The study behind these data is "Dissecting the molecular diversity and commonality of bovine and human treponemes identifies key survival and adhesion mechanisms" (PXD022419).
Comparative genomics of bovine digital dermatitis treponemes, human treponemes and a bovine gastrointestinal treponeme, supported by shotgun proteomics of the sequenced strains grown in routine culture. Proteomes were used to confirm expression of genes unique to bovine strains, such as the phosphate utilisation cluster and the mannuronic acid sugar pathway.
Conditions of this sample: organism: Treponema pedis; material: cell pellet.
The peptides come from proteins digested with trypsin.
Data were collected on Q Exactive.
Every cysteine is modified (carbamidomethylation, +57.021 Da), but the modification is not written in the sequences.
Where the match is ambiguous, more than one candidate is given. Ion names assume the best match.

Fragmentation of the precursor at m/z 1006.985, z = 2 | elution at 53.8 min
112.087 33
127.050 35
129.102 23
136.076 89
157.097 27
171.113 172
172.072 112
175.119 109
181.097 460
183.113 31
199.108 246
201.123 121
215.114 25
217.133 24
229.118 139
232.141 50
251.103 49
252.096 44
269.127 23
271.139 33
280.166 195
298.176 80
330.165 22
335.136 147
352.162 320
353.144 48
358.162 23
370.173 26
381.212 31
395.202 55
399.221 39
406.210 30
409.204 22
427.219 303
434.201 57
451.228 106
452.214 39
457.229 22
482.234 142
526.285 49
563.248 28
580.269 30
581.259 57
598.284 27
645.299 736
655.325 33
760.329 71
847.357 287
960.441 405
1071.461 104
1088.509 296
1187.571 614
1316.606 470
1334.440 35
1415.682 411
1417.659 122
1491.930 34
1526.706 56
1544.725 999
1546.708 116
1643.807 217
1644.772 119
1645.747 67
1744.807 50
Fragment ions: imm. R-NH3 at 112.09, imm. Y at 136.08, int. PT-CO at 171.11, b2 at 172.07, y1 at 175.12, int. PT-H2O at 181.10, int. TV-H2O at 183.11, int. PT at 199.11, int. TV at 201.12, y2-NH3 at 215.11, int. VE at 229.12, y2 at 232.14, int. YS at 251.10, b3-NH3 at 252.10, b3 at 269.13, int. PTV-H2O at 280.17, int. PTV at 298.18, int. TVE at 330.17, b4-H2O at 352.16, b4-NH3 at 353.14, int. EVE at 358.16, b4 at 370.17, y3 at 395.20, int. PTVE at 427.22, b5-H2O at 451.23, b5-NH3 at 452.21, int. VEVE at 457.23, y4 at 482.23, int. PTVEV at 526.29, b6-H2O at 580.27, b6-NH3 at 581.26, b6 at 598.28, y5 at 645.30, y6 at 760.33, y7 at 847.36, y8 at 960.44, y9-NH3 at 1071.46, y9 at 1088.51, y10 at 1187.57, y11 at 1316.61, y12 at 1415.68, y13-H2O at 1526.71, y13 at 1544.73, y14 at 1643.81
Best match: GNPTVEVEVQLSDYSYGR
Assignment confidence: 0.99
Modifications: none | Formula: C87H133N23O32 | Matched intensity: 88% | Bond coverage: 16 of 17 | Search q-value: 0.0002 | Protein match: Enolase (eno, S5ZXQ7) | Precursor neutral mass: 2011.955 Da | Order not fixed by the main ion series: G1-N2